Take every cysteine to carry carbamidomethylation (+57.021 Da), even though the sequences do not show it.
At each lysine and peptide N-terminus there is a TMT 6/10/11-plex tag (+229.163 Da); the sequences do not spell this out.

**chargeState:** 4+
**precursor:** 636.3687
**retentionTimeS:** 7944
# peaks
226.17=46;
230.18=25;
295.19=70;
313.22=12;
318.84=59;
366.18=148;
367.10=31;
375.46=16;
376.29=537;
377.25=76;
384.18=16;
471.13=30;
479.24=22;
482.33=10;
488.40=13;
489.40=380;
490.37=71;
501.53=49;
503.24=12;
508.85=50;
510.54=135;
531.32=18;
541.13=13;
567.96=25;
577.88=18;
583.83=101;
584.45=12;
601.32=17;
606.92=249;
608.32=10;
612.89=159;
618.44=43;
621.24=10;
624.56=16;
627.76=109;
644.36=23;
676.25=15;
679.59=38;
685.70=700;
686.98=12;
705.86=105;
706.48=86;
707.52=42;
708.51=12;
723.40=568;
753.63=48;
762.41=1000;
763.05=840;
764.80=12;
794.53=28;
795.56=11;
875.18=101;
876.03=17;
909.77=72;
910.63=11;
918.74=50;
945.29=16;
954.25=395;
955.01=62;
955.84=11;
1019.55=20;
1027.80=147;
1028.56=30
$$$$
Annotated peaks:
376.29 → y1+
489.40 → y2+
318.84 → y3++
794.53 → y5+
510.54 → y7++
627.76 → y12+++
567.96 → b6++
705.86 → b8++
762.41 → b9++
875.18 → b11++
918.74 → b12++
954.25 → b13++
1027.80 → b14++
618.44 → y3-H2O+
644.36 → b4-H2O+
377.25 → y1+ 13C
490.37 → y2+ 13C
795.56 → y5+ 13C
Top hit: DLFGDKEFLPQSAFLK
Probability: 0.99
Chemical formula: C112[13C]12H191N22[15N]3O31; Bond coverage: 9 of 15; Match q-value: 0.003; Protein: Lysosomal acid lipase/cholesteryl ester hydrolase (LIPA, P38571); Position in protein: 226-241; Protein's organism: Homo sapiens

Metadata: The biological source of the sample is Homo sapiens. Sample details: fraction: 2. Cleaved with trypsin. Instrument and fragmentation method: Orbitrap Fusion Lumos, CID. Low-resolution MS/MS; allow 0.5 m/z on fragment masses.